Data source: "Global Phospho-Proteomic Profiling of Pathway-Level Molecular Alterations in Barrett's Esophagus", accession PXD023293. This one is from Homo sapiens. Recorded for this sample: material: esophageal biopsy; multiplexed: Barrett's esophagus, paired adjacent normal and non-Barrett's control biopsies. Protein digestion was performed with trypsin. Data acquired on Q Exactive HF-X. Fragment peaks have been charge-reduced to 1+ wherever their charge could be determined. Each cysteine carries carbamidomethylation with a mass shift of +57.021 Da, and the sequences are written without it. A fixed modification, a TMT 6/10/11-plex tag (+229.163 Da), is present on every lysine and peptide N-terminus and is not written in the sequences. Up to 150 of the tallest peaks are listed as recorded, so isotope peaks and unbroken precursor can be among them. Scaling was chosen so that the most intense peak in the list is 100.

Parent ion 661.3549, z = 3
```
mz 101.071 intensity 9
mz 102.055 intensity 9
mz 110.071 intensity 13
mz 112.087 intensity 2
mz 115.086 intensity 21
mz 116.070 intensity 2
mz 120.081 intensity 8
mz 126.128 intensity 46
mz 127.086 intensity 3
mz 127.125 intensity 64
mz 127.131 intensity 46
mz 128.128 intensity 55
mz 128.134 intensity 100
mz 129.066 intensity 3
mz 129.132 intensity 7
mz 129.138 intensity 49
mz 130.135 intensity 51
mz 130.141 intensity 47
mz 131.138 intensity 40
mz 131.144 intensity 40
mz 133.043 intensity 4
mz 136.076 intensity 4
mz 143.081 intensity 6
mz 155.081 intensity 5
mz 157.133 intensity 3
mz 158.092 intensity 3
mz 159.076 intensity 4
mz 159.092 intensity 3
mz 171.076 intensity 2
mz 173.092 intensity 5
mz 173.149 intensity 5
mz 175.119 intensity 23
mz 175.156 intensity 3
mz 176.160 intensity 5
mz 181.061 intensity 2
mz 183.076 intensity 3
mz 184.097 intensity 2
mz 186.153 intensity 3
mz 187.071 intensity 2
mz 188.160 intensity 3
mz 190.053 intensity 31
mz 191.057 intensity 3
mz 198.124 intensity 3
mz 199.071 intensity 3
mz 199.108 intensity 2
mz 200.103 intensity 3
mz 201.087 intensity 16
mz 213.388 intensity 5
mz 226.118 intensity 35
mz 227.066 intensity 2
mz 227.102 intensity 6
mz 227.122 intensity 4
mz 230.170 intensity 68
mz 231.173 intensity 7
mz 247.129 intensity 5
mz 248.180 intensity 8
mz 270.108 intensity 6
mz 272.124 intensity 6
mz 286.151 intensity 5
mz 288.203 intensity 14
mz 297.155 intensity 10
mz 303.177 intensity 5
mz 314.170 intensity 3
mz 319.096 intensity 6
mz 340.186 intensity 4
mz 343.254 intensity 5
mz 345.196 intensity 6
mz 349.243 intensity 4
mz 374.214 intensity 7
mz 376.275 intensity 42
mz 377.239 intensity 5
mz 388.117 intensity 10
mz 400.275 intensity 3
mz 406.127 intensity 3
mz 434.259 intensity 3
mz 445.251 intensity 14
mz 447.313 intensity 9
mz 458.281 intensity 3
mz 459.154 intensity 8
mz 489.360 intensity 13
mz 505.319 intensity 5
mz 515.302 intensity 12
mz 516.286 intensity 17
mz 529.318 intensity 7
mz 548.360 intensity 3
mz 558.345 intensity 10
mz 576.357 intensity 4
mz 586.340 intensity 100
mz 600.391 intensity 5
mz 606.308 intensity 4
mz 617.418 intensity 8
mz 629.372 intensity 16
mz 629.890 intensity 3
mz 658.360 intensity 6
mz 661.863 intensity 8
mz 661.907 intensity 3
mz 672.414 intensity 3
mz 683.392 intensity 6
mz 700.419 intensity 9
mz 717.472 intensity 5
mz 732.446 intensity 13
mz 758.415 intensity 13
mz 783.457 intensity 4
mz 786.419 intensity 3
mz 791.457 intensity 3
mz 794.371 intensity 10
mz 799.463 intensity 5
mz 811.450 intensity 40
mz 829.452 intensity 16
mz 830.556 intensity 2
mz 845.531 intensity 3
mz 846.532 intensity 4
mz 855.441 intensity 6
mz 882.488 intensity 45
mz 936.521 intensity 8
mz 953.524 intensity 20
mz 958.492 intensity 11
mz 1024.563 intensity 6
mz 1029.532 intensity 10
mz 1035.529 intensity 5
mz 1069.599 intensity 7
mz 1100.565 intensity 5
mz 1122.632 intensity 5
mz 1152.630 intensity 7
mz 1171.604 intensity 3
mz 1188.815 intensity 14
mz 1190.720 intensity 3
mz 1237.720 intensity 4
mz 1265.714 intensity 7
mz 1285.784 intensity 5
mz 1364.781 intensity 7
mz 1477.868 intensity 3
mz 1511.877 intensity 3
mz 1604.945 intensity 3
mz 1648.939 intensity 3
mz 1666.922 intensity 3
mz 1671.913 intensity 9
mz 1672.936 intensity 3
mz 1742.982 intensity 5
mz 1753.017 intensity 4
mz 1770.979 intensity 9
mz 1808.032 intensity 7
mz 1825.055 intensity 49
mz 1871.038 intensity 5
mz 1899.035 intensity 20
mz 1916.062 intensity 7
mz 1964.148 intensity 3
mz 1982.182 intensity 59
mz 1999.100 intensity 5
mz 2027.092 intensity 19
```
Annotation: 175.119 y1 +R; 303.177 y2 +Q; 374.214 y3 +A; 445.251 y4 +A; 516.286 y5 +A; 629.372 y6 +L; 758.415 y7 +E; 829.452 y8 +A; 958.492 y9 +E; 1029.532 y10 +A; 1100.565 y11 +A; 1171.604 y12 +A; 345.196 b1 +D; 458.281 b2 +L; 515.302 b3 +G; 586.340 b4 +A; 683.392 b5 +P; 811.450 b6 +Q; 882.488 b7 +A; 953.524 b8 +A; 1024.563 b9 +A; 158.092 y1-NH3; 286.151 y2-NH3; 558.345 a4; 783.457 a6; 226.118 internal GAP; 272.124 internal AAE; 297.155 internal APQ; 314.170 internal AEL; 101.071 immonium Q; 102.055 immonium E; 112.087 immonium R-NH3; 230.170 whole tag; 126.128 reporter ion; 127.125 reporter ion; 127.131 reporter ion; 128.128 reporter ion; 128.134 reporter ion; 129.132 reporter ion; 129.138 reporter ion; 130.135 reporter ion; 130.141 reporter ion; 131.138 reporter ion; 131.144 reporter ion; 227.122 internal GAP M+1; 231.173 whole tag M+1
Proposed sequence: DLGAPQAAAEAELAAAQR
Conf.: high
Mods: only the fixed ones | Error: -0.1 ppm | Explained intensity: 60% | Cleavages seen: 17 of 17 | Protein match: Laminin subunit alpha-5 (LAMA5, O15230) | Position in protein: 2330-2347 | Measured neutral mass: 1981.043 Da | Residues the ladder does not order: none